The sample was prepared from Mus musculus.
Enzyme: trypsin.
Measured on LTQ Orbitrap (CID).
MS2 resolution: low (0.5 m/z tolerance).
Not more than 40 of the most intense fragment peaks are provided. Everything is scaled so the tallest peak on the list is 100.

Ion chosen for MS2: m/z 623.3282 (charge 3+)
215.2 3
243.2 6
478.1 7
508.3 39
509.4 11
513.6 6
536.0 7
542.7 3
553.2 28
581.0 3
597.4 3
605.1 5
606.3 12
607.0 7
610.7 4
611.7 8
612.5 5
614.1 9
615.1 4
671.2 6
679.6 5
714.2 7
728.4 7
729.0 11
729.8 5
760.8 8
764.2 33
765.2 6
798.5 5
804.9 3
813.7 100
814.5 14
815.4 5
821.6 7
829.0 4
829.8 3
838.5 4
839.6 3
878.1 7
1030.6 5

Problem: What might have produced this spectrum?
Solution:
1) LEVADEWARPEQAVVR [firm, 99%]

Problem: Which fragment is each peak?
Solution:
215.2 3 a2+
243.2 6 b2+
478.1 7 ?
508.3 39 ?
509.4 11 ?
513.6 6 ?
536.0 7 b9++
542.7 3 ?
553.2 28 ?
581.0 3 ?
597.4 3 ?
605.1 5 ?
606.3 12 y10++
607.0 7 ?
610.7 4 ?
611.7 8 ?
612.5 5 ?
614.1 9 ?
615.1 4 ?
671.2 6 ?
679.6 5 ?
714.2 7 ?
728.4 7 y12++
729.0 11 ?
729.8 5 ?
760.8 8 ?
764.2 33 y13++
765.2 6 ?
798.5 5 y7+
804.9 3 ?
813.7 100 y14++
814.5 14 ?
815.4 5 ?
821.6 7 ?
829.0 4 ?
829.8 3 ?
838.5 4 ?
839.6 3 ?
878.1 7 y15++
1030.6 5 ?

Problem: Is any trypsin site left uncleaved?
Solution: No missed cleavages.

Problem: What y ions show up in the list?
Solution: y7, y10, y12, y13, y14 and y15.